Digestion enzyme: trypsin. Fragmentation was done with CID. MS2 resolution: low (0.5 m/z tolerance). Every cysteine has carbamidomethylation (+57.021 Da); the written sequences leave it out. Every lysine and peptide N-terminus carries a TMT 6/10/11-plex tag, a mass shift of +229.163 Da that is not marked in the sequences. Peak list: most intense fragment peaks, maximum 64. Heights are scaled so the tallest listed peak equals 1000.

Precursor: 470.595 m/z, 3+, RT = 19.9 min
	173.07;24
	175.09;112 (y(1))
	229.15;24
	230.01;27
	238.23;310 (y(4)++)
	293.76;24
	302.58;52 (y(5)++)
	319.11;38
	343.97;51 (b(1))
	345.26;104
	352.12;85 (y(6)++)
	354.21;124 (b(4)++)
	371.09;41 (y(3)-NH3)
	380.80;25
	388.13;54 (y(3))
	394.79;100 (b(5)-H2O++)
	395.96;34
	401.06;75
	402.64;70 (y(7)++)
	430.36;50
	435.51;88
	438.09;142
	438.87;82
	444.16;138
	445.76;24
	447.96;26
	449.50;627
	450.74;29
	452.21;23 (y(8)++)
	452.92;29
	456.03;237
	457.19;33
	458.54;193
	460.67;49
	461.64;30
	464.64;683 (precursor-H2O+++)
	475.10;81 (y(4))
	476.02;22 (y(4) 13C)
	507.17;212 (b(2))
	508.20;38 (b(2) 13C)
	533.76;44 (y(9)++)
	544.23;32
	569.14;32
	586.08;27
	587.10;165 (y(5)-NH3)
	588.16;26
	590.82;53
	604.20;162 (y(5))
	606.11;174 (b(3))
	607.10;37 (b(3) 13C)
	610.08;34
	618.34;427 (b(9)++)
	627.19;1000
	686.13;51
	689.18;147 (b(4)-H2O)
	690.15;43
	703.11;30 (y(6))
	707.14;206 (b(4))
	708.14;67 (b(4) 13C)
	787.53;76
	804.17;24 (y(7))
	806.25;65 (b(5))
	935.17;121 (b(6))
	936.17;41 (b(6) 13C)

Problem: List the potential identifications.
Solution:
  NYVTVESGRR - firm

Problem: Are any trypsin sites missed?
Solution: 1 found, after R9.

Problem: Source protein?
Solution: DNA topoisomerase 3-beta-1 (Top3b, Q9Z321), residues 525 to 534.

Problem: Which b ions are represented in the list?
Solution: b1, b2, b3, b4, b5, b6 and b9.

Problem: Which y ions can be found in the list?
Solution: y1, y3, y4, y5, y6, y7, y8 and y9.